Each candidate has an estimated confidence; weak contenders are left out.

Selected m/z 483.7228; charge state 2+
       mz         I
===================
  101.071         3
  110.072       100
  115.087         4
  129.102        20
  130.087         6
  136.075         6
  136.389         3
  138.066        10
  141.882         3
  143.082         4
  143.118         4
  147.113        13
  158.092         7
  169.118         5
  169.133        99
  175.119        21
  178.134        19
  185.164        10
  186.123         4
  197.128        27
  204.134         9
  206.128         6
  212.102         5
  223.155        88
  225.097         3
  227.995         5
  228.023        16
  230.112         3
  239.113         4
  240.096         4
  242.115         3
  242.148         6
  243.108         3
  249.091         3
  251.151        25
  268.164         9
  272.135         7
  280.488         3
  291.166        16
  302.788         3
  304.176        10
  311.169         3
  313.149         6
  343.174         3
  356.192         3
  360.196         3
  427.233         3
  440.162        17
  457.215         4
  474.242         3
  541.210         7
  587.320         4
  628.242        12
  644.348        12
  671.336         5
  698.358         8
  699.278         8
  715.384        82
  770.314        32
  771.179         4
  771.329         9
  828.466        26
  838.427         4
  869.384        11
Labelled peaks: [(147.113, "y1 +K"), (204.134, "y2 +G"), (291.166, "y3 +S"), (440.162, "y4 +C[Methylthio]"), (541.210, "y5 +T"), (628.242, "y6 +S"), (699.278, "y7 +A"), (770.314, "y8 +A"), (869.384, "y9 +V"), (197.128, "b2 +PV"), (268.164, "b3 +A"), (129.102, "y1-18"), (130.087, "y1-17"), (186.123, "y2-18"), (169.133, "a2"), (212.102, "internal-AAS-18"), (230.112, "internal-AAS"), (242.148, "internal-VAA")]
Call: PVAASTC[Methylthio]SGK
Reliability: very strong, 99%
Modified residues: methylthio (MMTS) blocking on C7 | Formula: C38H67N11O14S2 | Monoisotopic mass: 965.4310 Da | Precursor mass error: +0.0 ppm | Intensity explained: 35% | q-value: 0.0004 | Protein match: Protein regulator of cytokinesis 1 (PRC1, O43663) | Residues: 525-534 | Organism: Homo sapiens | Observed mass: 965.431 Da | Stretches of unproven order: none

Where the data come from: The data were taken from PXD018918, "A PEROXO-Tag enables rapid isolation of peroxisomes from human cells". Sample organism: Homo sapiens. Experimental condition: strain: HEK293T; material: whole-cell lysate; extract: none (whole-cell digest); pool: Control-PEROXO and HA-PEROXO cells combined, high pH fractionated. Proteins were proteolysed with trypsin. The instrument used was Q Exactive HF-X.